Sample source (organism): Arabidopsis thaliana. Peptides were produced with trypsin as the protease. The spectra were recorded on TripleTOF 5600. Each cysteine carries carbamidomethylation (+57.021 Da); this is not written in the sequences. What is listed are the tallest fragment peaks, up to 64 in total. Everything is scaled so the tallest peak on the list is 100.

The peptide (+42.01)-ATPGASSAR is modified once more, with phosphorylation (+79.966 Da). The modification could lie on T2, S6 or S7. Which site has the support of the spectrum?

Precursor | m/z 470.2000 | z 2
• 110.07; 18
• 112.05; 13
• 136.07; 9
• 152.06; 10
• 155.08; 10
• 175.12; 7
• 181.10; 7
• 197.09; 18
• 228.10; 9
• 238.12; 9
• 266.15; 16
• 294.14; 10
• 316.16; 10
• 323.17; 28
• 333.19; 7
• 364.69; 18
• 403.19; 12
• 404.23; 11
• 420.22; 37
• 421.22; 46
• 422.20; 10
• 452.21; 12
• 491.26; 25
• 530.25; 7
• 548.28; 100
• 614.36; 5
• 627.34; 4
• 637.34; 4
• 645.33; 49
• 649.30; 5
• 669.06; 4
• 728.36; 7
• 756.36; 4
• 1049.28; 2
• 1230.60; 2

The modified site is T2, giving (+42.01)-AT(+79.97)PGASSAR. The modification must be on T2, not on S6, to fit y(4) at 420.22, y(6) at 548.28 and y(7) at 645.33. Checked against y(4) at 420.22, y(6) at 548.28 and y(7) at 645.33: T2 fits, no fit for S7.

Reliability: 99%
Interpreted peaks: int. PG (155.08), y(1) (175.12), b(2)-H3PO4 (197.09), b(3)-H3PO4 (294.14), y(3)-NH3 (316.16), y(7) 2+ (323.17), y(3) (333.19), y(8)-H3PO4 2+ (364.69), y(4) (420.22), p-H3PO4 2+ (421.22), b(5)-H3PO4 (422.20), y(5) (491.26), y(6) (548.28), y(7) (645.33), y(8)-H3PO4 (728.36)